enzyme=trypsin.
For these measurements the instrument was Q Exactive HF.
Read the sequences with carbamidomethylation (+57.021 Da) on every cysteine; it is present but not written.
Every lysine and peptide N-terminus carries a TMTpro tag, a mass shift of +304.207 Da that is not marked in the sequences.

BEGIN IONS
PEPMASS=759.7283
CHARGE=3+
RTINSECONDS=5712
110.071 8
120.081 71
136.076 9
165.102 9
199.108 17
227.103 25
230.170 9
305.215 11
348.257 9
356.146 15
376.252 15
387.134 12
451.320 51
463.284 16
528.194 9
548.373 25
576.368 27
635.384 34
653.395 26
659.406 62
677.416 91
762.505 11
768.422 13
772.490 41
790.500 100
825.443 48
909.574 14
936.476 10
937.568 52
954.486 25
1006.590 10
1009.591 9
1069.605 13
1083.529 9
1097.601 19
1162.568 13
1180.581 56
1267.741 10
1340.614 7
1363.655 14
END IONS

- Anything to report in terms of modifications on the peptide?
  Yes, it bears oxidation on W13.

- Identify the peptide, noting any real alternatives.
  ASLTLFCPEEGDW[+15.9949]K [fairly high]

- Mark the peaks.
  120.081: F immonium | 199.108: int PE-CO | 227.103: int PE | 305.215: cleaved tag | 348.257: a1 | 356.146: int PEE | 376.252: b1 | 387.134: int CPE | 451.320: y1 | 463.284: b2 | 528.194: int PEEGD | 548.373: a3 | 576.368: b3 | 635.384: y2-H2O | 653.395: y2 | 659.406: b4-H2O | 677.416: b4 | 762.505: a5 | 768.422: y3 | 772.490: b5-H2O | 790.500: b5 | 825.443: y4 | 909.574: a6 | 936.476: y5-H2O | 937.568: b6 | 954.486: y5 | 1069.605: a7 | 1083.529: y6 | 1097.601: b7 | 1162.568: y7-H2O | 1180.581: y7 | 1340.614: y8

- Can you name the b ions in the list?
  b1, b2, b3, b4, b5, b6 and b7.

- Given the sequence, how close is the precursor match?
  The error is -0.6 ppm relative to the theoretical m/z of 759.7287.